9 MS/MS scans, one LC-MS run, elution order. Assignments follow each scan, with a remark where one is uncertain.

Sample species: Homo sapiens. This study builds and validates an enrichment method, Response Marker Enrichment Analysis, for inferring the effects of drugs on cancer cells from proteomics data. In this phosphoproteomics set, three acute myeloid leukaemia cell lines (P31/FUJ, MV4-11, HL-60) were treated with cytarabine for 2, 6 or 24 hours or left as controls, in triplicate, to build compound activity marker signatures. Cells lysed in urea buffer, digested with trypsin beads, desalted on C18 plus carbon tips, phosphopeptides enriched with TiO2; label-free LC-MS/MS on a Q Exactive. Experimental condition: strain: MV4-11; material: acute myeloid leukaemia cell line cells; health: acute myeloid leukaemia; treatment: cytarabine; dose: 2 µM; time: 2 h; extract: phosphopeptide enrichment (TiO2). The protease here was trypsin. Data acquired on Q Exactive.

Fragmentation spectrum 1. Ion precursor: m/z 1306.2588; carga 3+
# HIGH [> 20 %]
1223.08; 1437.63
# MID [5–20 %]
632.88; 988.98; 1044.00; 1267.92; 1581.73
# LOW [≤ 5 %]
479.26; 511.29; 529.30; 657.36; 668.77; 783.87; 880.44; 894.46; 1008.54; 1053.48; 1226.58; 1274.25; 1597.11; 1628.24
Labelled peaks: no assignments
Best candidate: no reliable match

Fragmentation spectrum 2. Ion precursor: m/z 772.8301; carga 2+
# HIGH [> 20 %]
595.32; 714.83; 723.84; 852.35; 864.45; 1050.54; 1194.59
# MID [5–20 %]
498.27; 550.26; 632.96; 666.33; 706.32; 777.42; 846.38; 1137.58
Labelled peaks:
- 498.27: y(4)
- 595.32: y(5) +P
- 777.42: y(7)-H3PO4
- 864.45: y(8)-H3PO4
- 1050.54: y(9)-H3PO4
- 1137.58: y(10)-H3PO4
- 1194.59: y(11)-H3PO4
- 666.33: y(12)-H3PO4(2+)
- 706.32: y(12)-H2O(2+)
- 852.35: b(8)-H3PO4
- 723.84: parent-H3PO4(2+)
Best candidate: DHGSWSLS(ph)PPPER 95%

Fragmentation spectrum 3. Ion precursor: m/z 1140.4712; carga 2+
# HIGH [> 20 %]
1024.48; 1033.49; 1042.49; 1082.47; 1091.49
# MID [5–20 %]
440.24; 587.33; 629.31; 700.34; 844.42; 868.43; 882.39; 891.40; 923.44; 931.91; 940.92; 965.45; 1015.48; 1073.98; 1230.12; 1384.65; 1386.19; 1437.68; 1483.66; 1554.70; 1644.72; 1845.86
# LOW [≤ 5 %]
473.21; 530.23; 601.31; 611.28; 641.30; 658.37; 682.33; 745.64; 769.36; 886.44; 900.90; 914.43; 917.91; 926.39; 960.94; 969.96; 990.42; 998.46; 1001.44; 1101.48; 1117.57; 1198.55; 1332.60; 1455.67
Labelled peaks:
- 587.33: y(5)
- 658.37: y(6) +A
- 844.42: y(8) +GE
- 473.21: b(4)
- 530.23: b(5) +G
- 629.31: b(6) +V
- 700.34: b(7) +A
- 886.44: b(9) +SV
- 1015.48: b(10) +E
- 611.28: b(6)-H2O
- 682.33: b(7)-H2O
- 769.36: b(8)-H2O
- 868.43: b(9)-H2O
- 601.31: a(6)
- 1091.49: parent-H3PO4(2+)
Best candidate: HTFSGVASVES(ph)SS(ph)GEAFHVGK 35%; else HTFSGVASVES(ph)S(ph)SGEAFHVGK 35%; else HTFSGVASVESS(ph)S(ph)GEAFHVGK 20%

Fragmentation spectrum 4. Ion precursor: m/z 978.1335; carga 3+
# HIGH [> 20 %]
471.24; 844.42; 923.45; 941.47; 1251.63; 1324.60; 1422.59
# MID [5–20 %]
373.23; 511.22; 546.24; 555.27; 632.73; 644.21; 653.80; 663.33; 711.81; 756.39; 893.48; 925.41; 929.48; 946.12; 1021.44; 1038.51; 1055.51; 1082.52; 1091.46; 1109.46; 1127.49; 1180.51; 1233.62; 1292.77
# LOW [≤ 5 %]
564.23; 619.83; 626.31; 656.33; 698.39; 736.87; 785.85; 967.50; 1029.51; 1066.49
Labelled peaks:
- 373.23: y(3) +PTR
- 844.42: y(8)
- 941.47: y(9) +P
- 471.24: y(9)(2+)
- 1055.51: y(10) +N
- 1251.63: y(12) +PV
- 626.31: y(12)(2+)
- 644.21: b(6)
- 925.41: b(9) +PLA
- 1127.49: b(11) +TT
- 923.45: y(9)-H2O
- 1233.62: y(12)-H2O
- 546.24: b(6)-H3PO4
- 1029.51: b(11)-H3PO4
- 1109.46: b(11)-H2O
Best candidate: HGGS(ph)PQPLATTPLSQEPVNPPSEASPTR 90%

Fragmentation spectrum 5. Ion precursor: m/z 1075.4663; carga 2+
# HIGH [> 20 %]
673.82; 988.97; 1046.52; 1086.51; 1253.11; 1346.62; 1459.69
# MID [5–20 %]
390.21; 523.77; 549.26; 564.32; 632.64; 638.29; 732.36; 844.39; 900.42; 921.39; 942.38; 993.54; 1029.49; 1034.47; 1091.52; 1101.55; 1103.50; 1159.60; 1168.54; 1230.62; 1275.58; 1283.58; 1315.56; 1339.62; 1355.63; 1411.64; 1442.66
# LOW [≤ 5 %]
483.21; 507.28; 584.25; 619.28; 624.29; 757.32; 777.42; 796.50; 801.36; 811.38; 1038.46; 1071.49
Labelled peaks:
- 619.28: y(6)
- 732.36: y(7) +L
- 1159.60: y(11)
- 1230.62: y(12) +A
Best candidate: S(ph)M(ox)EVT(ph)VPATLNVLNGSDAR 35%; else S(ph)M(ox)EVT(ph)VPALTNVLNGSDAR 15%

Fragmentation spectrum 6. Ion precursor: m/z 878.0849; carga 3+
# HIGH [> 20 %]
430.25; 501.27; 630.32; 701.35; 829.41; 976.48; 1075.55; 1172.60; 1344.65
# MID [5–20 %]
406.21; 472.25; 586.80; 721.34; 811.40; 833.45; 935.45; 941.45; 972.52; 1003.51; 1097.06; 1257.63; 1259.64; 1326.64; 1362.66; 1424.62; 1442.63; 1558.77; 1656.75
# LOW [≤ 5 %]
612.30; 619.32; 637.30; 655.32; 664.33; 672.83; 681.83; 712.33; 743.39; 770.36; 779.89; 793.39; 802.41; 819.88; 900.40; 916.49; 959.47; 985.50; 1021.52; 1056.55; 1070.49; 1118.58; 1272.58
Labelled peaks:
- 501.27: y(5)
- 630.32: y(6) +E
- 701.35: y(7) +A
- 829.41: y(8) +Q
- 976.48: y(9) +F
- 1075.55: y(10) +V
- 1172.60: y(11) +P
- 586.80: y(11)(2+)
- 1259.64: y(12) +S
- 935.45: y(18)(2+)
- 1097.06: y(21)(2+) +PLI
- 900.40: b(8)
- 1070.49: b(10) +GL
- 1272.58: b(12) +SD
- 1656.75: b(16)
- 612.30: y(6)-H2O
- 811.40: y(8)-H2O
- 406.21: y(8)-H2O(2+)
- 802.41: b(8)-H3PO4
- 972.52: b(10)-H3PO4
- 1362.66: b(14)-H3PO4
- 1442.63: b(14)-H2O
- 681.83: b(14)-H3PO4(2+)
- 1558.77: b(16)-H3PO4
- 779.89: b(16)-H3PO4(2+)
- 819.88: b(16)-H2O(2+)
- 472.25: int(PVFQ)
Best candidate: S(ph)NSAPLIHGLSDTSPVFQAEAPSAR 60%; else SNS(ph)APLIHGLSDTSPVFQAEAPSAR 40%

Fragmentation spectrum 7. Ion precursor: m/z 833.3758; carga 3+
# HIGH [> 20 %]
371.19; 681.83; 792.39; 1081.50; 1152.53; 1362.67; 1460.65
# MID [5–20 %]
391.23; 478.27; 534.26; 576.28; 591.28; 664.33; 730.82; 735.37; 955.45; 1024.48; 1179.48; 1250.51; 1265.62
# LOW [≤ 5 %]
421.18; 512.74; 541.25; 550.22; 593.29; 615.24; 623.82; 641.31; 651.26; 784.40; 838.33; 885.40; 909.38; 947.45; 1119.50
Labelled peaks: no assignments
Best candidate: unidentified

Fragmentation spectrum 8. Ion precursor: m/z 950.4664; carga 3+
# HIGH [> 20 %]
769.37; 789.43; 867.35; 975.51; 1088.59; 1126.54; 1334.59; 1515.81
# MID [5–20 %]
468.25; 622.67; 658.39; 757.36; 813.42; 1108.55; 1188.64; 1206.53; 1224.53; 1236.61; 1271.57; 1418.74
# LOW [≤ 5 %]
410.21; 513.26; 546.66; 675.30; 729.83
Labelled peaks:
- 658.39: y(6)
- 789.43: y(7) +M
- 975.51: y(8) +W
- 1088.59: y(9) +L
- 1418.74: y(13)
- 1515.81: y(14) +P
- 867.35: b(7)
- 1206.53: b(10) +PLE
- 1334.59: b(11) +Q
- 813.42: y(15)-H2O(2+)
- 513.26: b(4)-H3PO4
- 769.37: b(7)-H3PO4
- 1108.55: b(10)-H3PO4
- 1236.61: b(11)-H3PO4
- 468.25: int(QPLE)
Best candidate: TRWS(ph)GAQPLEQPSGSVLWMAAEVIR 80%; else T(ph)RWSGAQPLEQPSGSVLWMAAEVIR 5%

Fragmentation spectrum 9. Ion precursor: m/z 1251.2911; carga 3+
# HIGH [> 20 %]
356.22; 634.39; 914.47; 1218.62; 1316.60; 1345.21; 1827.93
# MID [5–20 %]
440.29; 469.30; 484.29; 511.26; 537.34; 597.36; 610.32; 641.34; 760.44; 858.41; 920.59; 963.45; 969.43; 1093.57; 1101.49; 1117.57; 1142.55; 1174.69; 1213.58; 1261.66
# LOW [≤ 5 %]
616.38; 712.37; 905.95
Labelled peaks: no assignments
Best candidate: no peptide assigned